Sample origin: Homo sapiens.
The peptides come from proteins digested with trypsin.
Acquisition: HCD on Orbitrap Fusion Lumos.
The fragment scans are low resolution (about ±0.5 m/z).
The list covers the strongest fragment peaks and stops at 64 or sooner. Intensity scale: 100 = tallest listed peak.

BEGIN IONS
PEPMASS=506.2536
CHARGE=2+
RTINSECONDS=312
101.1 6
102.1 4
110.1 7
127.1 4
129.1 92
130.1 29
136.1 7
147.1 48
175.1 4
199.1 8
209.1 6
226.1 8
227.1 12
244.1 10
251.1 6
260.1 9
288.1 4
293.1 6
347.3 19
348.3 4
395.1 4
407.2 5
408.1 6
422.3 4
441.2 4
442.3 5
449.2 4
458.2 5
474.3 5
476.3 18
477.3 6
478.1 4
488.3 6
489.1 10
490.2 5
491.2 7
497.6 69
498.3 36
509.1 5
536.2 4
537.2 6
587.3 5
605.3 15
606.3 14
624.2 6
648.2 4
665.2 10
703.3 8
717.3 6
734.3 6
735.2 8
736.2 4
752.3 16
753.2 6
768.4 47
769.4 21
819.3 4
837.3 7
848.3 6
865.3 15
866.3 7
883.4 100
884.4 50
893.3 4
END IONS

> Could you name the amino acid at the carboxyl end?
Lysine (K)

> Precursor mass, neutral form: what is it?
1010.493 Da, i.e. (m/z − 1.00728) × 2.

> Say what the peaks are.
[(147.1, "y1+ +K"), (260.1, "y2+ +I"), (347.3, "y3+ +S"), (476.3, "y4+ +E"), (605.3, "y5+ +E"), (768.4, "y6+ +Y"), (883.4, "y7+ +D"), (442.3, "y7++"), (244.1, "b2+ +KD"), (407.2, "b3+ +Y"), (536.2, "b4+ +E"), (665.2, "b5+ +E"), (752.3, "b6+ +S"), (865.3, "b7+ +I"), (129.1, "y1-H2O+"), (458.2, "y4-H2O+"), (587.3, "y5-H2O+"), (226.1, "b2-H2O+"), (227.1, "b2-NH3+"), (648.2, "b5-NH3+"), (734.3, "b6-H2O+"), (735.2, "b6-NH3+"), (848.3, "b7-NH3+"), (101.1, "a1+"), (497.6, "prec-H2O++"), (136.1, "Y immonium"), (477.3, "y4+ isotope"), (736.2, "b6-NH3+ isotope"), (753.2, "b6+ isotope"), (769.4, "y6+ isotope"), (884.4, "y7+ isotope")]

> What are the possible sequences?
KDYEESIK (confident)

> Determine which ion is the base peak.
The ion y7+ gives the peak at m/z 883.4; it corresponds to the last 7 residues (DYEESIK), charge 1+.

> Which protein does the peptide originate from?
Nebulin (NEB, P20929), residues 7640 to 7647.